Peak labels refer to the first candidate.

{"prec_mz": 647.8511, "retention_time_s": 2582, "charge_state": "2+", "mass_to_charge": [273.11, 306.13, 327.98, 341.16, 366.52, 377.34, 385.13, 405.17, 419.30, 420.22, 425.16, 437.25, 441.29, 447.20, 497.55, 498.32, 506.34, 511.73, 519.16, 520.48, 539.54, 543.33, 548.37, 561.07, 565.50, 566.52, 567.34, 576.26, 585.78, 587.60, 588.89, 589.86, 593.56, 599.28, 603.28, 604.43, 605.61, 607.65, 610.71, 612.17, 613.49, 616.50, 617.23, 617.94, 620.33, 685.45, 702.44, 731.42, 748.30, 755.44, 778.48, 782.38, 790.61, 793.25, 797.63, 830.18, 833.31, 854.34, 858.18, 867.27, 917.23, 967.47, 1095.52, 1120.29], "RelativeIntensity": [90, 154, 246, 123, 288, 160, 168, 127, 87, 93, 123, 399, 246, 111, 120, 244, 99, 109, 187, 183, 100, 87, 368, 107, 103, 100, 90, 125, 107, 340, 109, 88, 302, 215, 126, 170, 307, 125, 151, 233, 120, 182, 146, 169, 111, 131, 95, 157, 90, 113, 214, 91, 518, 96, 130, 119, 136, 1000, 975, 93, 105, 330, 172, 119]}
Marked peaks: 437.25 y3, 593.56 y5, 854.34 y8, 967.47 y9, 1095.52 y10, 548.37 y10 2+, 327.98 b3, 441.29 b4, 498.32 b5, 702.44 b7, 858.18 b9, 420.22 y3-NH3, 576.26 y5-NH3
Proposed peptide: [+57.0215]-AAQLGFGGVYVR, 0.75
Measured neutral mass: 1293.688 Da

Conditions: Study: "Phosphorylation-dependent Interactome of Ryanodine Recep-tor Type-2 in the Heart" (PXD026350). Taxon: Mus musculus. Experimental condition: material: heart ventricle lysate. Digestion of the proteins employed trypsin. Peptides were fragmented with CID and the spectra were recorded on LTQ Orbitrap Discovery. Fragment masses are of low resolution, good to about 0.5 m/z.